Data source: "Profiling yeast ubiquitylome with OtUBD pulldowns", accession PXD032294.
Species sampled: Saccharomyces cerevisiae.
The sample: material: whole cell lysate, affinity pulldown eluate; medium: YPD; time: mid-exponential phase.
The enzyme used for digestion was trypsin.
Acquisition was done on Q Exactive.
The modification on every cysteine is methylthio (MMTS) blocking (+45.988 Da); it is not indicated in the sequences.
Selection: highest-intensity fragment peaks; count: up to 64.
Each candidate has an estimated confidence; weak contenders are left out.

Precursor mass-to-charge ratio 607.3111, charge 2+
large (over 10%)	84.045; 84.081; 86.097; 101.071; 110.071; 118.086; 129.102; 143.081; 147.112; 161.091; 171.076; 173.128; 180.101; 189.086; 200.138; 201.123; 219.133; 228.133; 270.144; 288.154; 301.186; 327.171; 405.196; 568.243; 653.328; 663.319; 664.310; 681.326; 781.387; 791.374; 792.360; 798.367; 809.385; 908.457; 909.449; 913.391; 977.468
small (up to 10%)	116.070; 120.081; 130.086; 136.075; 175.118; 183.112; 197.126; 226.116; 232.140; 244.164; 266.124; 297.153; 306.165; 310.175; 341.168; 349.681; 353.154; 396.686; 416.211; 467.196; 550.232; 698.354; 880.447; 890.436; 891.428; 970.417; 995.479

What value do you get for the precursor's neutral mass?
1212.608 Da. Working: subtract the proton mass 1.00728 from the m/z, then multiply by 2.

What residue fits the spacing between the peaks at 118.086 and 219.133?
A residue mass of 101.048, that of threonine (T), matches the observed gap of 101.047.

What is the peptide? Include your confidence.
* AGHSNTLQVSTV, probability 99%

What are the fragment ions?
84.045 -> Imm-Q-NH3 | 86.097 -> Imm-L/I | 101.071 -> a2 | 110.071 -> Imm-H | 118.086 -> y1 | 161.091 -> int ST-CO | 171.076 -> int ST-H2O | 189.086 -> int ST | 200.138 -> int QV-CO | 201.123 -> y2-H2O | 219.133 -> y2 | 228.133 -> int QV | 266.124 -> b3 | 288.154 -> y3-H2O | 306.165 -> y3 | 341.168 -> b7++ | 353.154 -> b4 | 396.686 -> b8-NH3++ | 405.196 -> b8++ | 416.211 -> int SNTL | 467.196 -> b5 | 550.232 -> b6-H2O | 568.243 -> b6 | 653.328 -> a7 | 663.319 -> b7-H2O | 681.326 -> b7 | 781.387 -> a8 | 791.374 -> b8-H2O | 792.360 -> b8-NH3 | 809.385 -> b8 | 890.436 -> b9-H2O | 891.428 -> b9-NH3 | 908.457 -> b9 | 977.468 -> b10-H2O | 995.479 -> b10

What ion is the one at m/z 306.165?
Ion: y3. m/z: 306.165. Corresponds to the last 3 residues (STV), charge 1+.

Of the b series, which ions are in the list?
b3, b4, b5, b6, b7, b8, b9 and b10.

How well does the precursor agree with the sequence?
Error in ppm: -1.8 (calculated m/z 607.3122).